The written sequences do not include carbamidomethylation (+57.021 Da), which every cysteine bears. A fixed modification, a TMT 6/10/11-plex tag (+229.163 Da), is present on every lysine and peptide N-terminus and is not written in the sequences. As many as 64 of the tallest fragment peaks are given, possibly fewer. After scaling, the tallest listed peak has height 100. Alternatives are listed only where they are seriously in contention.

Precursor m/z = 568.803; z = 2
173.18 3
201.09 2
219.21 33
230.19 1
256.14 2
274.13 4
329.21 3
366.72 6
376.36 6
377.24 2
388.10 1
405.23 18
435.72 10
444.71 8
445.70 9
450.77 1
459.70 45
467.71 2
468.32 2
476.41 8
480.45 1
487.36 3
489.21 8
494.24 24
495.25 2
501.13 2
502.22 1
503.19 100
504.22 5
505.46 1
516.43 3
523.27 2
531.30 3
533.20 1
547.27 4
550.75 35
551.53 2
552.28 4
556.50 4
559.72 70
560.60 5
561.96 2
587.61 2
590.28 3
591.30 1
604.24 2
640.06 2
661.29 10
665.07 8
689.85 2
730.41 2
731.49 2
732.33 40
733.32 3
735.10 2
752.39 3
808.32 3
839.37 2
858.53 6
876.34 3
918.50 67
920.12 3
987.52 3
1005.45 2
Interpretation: VM(+15.99)AGGAWSL - 99%
Molecular formula: C48[13C]4H82N11[15N]O14S
Matched intensity: 43%
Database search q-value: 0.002
Protein: Large subunit ribosomal protein L37A (PAPYR_6528, A0ABQ9YMS9)
Location: 68-76
Species: Paratrimastix pyriformis
Precursor neutral mass: 1135.591 Da
Termini: one end was not made by the enzyme
Residues whose order the peaks leave open: M2-A3, G5-A6, S8-L9
Assignments: 219.21 -> y2; 329.21 -> b1; 405.23 -> y3; 476.41 -> b2 or y4; 547.27 -> b3; 559.72 -> precursor-H2O++; 590.28 -> y6; 591.30 -> y6 M+1; 604.24 -> b4; 661.29 -> y7 or b5; 732.33 -> b6; 733.32 -> b6 M+1; 808.32 -> y8; 918.50 -> b7; 987.52 -> b8-H2O

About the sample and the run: Species sampled: Paratrimastix pyriformis. Conditions of this sample: material: cells; tmt channels: differential centrifugation subcellular fractions (LOPIT). Digest: trypsin. How were the spectra acquired? On Orbitrap Fusion, using CID. Low-resolution MS/MS; allow 0.5 m/z on fragment masses.